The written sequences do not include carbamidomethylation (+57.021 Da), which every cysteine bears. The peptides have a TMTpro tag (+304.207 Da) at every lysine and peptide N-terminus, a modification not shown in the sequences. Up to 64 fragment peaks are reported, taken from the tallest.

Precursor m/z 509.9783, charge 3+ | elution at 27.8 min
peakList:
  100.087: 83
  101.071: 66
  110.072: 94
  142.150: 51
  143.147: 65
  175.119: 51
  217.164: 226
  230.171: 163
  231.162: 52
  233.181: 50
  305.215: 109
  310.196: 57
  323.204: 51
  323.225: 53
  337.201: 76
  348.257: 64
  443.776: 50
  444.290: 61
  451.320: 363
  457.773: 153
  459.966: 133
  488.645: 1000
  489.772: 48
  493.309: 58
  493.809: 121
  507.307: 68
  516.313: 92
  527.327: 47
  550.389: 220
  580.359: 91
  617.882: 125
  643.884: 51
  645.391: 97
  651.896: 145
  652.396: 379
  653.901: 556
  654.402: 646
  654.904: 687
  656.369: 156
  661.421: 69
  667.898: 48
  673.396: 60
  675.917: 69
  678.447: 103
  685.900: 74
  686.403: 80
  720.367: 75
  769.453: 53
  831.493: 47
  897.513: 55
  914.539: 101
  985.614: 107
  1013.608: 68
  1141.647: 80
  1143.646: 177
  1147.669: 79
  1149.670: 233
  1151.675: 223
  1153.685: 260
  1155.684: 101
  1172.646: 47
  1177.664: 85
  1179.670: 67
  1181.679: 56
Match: RM[Oxidation]EIQVK, 90%
Calculated monoisotopic mass: 1526.9100 Da; Error: +2.0 ppm; Intensity explained: 27%; Bond coverage: 4 of 6; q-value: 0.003; Source protein: Nucleoprotein TPR (TPR, P12270); Protein positions: 488-494; Residues whose order the peaks leave open: M2-I4
Fragment matches:
451.32  y1
550.39  y2
678.45  y3
231.16  b1²⁺
489.77  b5²⁺
661.42  y3-NH3
673.40  b3-CH4SO
720.37  b3-NH3
914.54  b5-CH4SO
1013.61  b6-CH4SO
580.36  a2
488.65  parent-CH4SO³⁺
101.07  immonium Q
305.22  whole tag

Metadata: Peptides were generated by digestion with trypsin. Fragmentation method: HCD.